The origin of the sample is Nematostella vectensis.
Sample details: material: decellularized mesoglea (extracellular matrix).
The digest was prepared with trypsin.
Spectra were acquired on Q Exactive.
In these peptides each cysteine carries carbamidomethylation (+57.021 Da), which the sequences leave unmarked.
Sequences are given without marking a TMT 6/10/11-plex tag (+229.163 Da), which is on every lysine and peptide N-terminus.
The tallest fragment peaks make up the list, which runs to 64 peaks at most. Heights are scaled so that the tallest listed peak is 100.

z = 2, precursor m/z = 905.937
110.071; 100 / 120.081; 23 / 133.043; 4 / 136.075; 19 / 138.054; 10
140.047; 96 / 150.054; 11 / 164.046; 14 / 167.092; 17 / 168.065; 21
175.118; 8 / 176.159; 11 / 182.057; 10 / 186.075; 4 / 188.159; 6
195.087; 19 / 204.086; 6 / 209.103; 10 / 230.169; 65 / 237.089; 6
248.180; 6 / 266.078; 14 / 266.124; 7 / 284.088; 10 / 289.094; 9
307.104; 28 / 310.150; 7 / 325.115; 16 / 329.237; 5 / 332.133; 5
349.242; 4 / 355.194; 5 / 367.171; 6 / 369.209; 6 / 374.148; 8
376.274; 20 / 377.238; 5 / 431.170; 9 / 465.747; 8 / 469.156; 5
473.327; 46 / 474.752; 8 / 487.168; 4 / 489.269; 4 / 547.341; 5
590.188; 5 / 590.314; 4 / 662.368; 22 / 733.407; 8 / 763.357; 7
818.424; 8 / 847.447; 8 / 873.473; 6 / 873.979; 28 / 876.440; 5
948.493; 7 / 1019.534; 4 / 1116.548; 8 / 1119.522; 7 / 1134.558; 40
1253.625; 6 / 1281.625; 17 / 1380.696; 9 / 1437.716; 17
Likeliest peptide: FGLDANTADFVGHAM[Oxidation]
Estimated confidence: 60%
Alternative assignments: FGLDANTADFVGH[Oxidation]AM (prob. 40%)
Protein's organism: Nematostella vectensis
Identified fragments, assuming the first: immonium H at 110.071 | immonium F at 120.081 | tag ion at 230.169 | y_2 at 237.089 | internal-GHA at 266.124 | y_3-CH4SO at 310.150 | a_1 at 349.242 | y_4-CH4SO at 367.171 | y_3 at 374.148 | b_1 at 377.238 | y_4 at 431.170 | b_3 at 547.341 | b_4 at 662.368 | b_5 at 733.407 | b_6 at 847.447 | b_7 at 948.493 | b_8 at 1019.534 | b_9-H2O at 1116.548 | b_9 at 1134.558 | a_10 at 1253.625 | b_10 at 1281.625 | b_11 at 1380.696 | b_12 at 1437.716